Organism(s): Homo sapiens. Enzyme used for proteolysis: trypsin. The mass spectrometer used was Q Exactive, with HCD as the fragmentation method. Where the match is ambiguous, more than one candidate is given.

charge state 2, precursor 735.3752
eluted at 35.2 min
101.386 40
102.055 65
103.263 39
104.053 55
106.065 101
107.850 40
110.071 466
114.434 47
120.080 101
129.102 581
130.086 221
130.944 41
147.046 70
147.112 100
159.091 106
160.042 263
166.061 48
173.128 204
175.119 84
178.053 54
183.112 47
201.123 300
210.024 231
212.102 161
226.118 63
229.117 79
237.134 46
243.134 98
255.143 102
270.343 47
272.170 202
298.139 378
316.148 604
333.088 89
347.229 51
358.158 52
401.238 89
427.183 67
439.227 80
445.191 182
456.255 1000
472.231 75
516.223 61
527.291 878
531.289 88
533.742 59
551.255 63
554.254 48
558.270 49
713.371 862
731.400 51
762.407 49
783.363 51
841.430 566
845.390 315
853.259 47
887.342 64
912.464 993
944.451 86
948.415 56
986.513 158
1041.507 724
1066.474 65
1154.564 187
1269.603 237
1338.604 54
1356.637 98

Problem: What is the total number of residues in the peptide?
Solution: A total of 13 residues.

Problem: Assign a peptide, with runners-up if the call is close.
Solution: LSDLEAQWAPSPR (99%)

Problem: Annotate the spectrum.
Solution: 102.055 = immonium E | 159.091 = immonium W | 173.128 = a2 | 175.119 = y1 | 183.112 = b2-H2O | 201.123 = b2 | 229.117 = internal DL | 243.134 = internal LE | 255.143 = y2-NH3 | 272.170 = y2 | 298.139 = b3-H2O | 316.148 = b3 | 358.158 = internal DLE | 439.227 = y4-NH3 | 445.191 = internal SDLE | 456.255 = y4 | 527.291 = y5 | 558.270 = b5 | 713.371 = y6 | 841.430 = y7 | 912.464 = y8 | 1041.507 = y9 | 1269.603 = y11 | 1356.637 = y12

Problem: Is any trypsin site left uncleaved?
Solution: No missed cleavages.

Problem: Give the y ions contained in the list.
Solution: y1, y2, y4, y5, y6, y7, y8, y9, y11 and y12.

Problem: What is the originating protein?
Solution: Guanylate cyclase activator 2B (GUCA2B, Q16661), residues 44 to 56.